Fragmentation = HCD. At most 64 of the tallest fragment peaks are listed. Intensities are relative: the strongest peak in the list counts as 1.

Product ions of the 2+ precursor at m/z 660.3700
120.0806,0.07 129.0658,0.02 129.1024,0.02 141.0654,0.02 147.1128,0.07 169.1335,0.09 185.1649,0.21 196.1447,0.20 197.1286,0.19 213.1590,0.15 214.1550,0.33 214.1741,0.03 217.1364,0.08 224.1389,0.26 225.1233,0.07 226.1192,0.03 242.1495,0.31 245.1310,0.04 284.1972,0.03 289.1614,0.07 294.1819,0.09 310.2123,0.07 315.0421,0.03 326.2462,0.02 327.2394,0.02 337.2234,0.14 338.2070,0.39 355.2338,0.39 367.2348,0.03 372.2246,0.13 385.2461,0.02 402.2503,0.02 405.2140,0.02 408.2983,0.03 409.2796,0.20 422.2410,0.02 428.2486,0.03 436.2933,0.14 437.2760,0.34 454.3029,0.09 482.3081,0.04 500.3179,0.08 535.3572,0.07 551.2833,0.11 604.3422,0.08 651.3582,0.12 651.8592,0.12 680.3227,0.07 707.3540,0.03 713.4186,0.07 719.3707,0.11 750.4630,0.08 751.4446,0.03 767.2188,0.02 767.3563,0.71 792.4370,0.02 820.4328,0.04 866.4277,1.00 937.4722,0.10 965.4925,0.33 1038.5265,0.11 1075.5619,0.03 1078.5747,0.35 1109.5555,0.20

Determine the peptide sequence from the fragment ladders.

A precursor at m/z 660.3700 with charge 2+ means a neutral mass of 1318.725 Da.

Reading the y ions from the C-terminus, with water plus a proton (19.018) as the start:
y1 147.1128: +128.0950 = K
y2 294.1819: +147.0691 = F
y3 422.2410: +128.0591 = Q
y4 551.2833: +129.0423 = E
y5 680.3227: +129.0394 = E
y6 767.3563: +87.0336 = S
y7 866.4277: +99.0714 = V
y8 965.4925: +99.0648 = V
y9 1078.5747: +113.0822 = L/I
Step from the last y ion to MH+: 241.16 = perhaps L/I + Q (order unknown)

b series, read from the N-terminus, beginning at a proton (1.007):
b2 242.1495: +241.1422 = perhaps L/I + Q (order unknown)
b3 355.2338: +113.0843 = L/I
b4 454.3029: +99.0691 = V

These singly charged ions give only part of the sequence: [gap 241.1422]LVVSEEQFK. Any L could be I.

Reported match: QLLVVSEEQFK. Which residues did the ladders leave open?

Gap 241.1422 -> QL (241.143)
Its calculated mass is 1318.713 Da, and the precursor gives 1318.725.

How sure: 90%
Peak assignments: 120.0806 (imm. F), 129.1024 (y1-H2O), 147.1128 (y1), 185.1649 (int. LV-CO), 213.1590 (int. LV), 214.1550 (a2), 224.1389 (b2-H2O), 225.1233 (b2-NH3), 242.1495 (b2), 294.1819 (y2), 326.2462 (int. LLV), 327.2394 (a3), 337.2234 (b3-H2O), 338.2070 (b3-NH3), 355.2338 (b3), 405.2140 (y3-NH3), 422.2410 (y3), 436.2933 (b4-H2O), 437.2760 (b4-NH3), 454.3029 (b4), 535.3572 (b5-H2O), 551.2833 (y4), 651.3582 (parent-H2O²⁺), 651.8592 (parent-H2O²⁺ iso1), 680.3227 (y5), 767.3563 (y6), 866.4277 (y7), 965.4925 (y8), 1078.5747 (y9)